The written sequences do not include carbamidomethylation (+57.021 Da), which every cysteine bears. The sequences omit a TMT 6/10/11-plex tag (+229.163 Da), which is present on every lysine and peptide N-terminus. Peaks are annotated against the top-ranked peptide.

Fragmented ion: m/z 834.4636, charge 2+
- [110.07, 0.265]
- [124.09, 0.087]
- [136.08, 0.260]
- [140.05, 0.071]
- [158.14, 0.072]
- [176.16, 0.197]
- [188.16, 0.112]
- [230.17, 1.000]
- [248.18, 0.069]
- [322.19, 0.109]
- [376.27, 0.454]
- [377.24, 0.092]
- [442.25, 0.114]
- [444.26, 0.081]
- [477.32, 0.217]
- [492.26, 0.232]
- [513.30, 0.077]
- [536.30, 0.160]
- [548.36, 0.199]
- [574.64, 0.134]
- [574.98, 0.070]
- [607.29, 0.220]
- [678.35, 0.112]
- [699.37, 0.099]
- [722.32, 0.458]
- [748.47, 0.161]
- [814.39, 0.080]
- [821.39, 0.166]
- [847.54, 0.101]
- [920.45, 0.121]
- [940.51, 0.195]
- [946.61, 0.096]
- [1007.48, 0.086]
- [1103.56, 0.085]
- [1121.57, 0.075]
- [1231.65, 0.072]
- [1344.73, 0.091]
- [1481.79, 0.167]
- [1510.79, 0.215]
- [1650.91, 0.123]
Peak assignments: 376.27 = y1 +K, 477.32 = y2 +T, 548.36 = y3 +A, 748.47 = y5 +SL, 847.54 = y6 +V, 946.61 = y7 +V, 377.24 = b1 +F, 492.26 = b2 +D, 607.29 = b3 +D, 722.32 = b4 +D, 821.39 = b5 +V, 920.45 = b6 +V, 1007.48 = b7 +S, 230.17 = whole tag
Likeliest peptide: FDDDVVSLATK (prob. 0.99)
Elemental formula: C69[13C]8H124N14[15N]2O24
Precursor error: -3.4 ppm
Explained intensity: 53%
Bonds covered: 10 of 10
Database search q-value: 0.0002
Source protein: Ubiquitin carboxyl-terminal hydrolase 7 (NEMVEDRAFT_v1g172482, A7SNG8)
Position in protein: 462-472
Taxon: Nematostella vectensis
Neutral mass: 1666.913 Da
Stretches of unproven order: none

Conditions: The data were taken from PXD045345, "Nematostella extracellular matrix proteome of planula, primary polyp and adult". Species sampled: Nematostella vectensis. Recorded for this sample: material: decellularized mesoglea (extracellular matrix). Proteins were digested with trypsin. MS used: Q Exactive.